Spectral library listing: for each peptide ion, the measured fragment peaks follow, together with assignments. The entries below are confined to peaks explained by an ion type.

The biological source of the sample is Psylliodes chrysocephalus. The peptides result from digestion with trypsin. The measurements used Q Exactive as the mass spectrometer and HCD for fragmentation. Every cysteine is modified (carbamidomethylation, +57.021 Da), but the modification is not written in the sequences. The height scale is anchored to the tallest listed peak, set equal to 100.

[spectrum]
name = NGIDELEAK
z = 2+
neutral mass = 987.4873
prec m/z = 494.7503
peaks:
(84.08, 9) immonium K-NH3
(86.10, 95) immonium L/I
(87.06, 28) a1
(88.04, 35) immonium D
(102.06, 6) immonium E
(129.10, 22) y1-H2O
(130.09, 8) y1-NH3
(143.12, 15) internal GI-CO
(144.08, 20) a2
(147.11, 24) y1
(171.11, 7) internal GI
(172.07, 100) b2
(200.14, 7) y2-H2O
(218.15, 45) y2
(243.13, 8) internal EL
(245.08, 14) internal DE
(268.13, 12) b3-NH3
(285.16, 36) b3
(329.18, 14) y3-H2O
(347.19, 19) y3
(358.16, 13) internal IDE
(460.28, 24) y4
(485.74, 6) precursor-H2O^2+
(486.24, 7) precursor-NH3^2+
(487.20, 7) internal DELE
(571.31, 6) y5-H2O
(589.32, 19) y5
(686.33, 6) y6-H2O
(704.35, 97) y6
(817.43, 10) y7
(874.45, 12) y8
How sure: firm

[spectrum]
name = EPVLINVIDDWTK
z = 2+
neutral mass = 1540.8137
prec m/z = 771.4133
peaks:
(129.10, 57) y1-H2O
(130.09, 15) y1-NH3
(147.11, 23) y1
(159.09, 20) immonium W
(169.13, 14) internal PV-CO
(185.16, 15) internal VL-CO
(197.13, 18) internal PV
(199.11, 14) a2
(199.18, 19) internal LI-CO
(200.14, 8) internal IN-CO
(209.09, 15) b2-H2O
(213.16, 11) internal VL
(227.10, 9) b2
(227.18, 10) internal LI
(228.13, 18) internal IN
(248.16, 11) y2
(308.16, 15) b3-H2O
(310.21, 15) internal PVL
(326.17, 15) b3
(327.20, 8) internal INV
(341.22, 9) internal LIN
(421.24, 62) b4-H2O
(434.24, 20) y3
(439.25, 17) b4
(534.33, 16) b5-H2O
(549.27, 20) y4
(664.29, 22) y5
(747.44, 12) b7-H2O
(777.38, 39) y6
(876.45, 24) y7
(990.49, 100) y8
(1103.57, 52) y9
(1216.65, 30) y10
(1315.73, 11) y11
How sure: firm

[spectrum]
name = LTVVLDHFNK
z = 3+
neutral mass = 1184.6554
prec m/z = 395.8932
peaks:
(84.08, 5) immonium K-NH3
(86.10, 100) immonium L/I
(110.07, 9) immonium H
(120.08, 22) immonium F
(129.10, 13) y1-H2O
(130.09, 6) y1-NH3
(147.11, 11) y1
(187.14, 18) a2
(197.13, 4) b2-H2O
(215.14, 11) b2
(366.18, 5) internal LDH
(387.20, 7) y6^2+
(408.22, 5) y3
(436.73, 15) y7^2+
(486.26, 2) y8^2+
(513.24, 5) internal LDHF
(545.28, 8) y4
(660.30, 9) y5
(773.39, 20) y6
(872.46, 15) y7
How sure: firm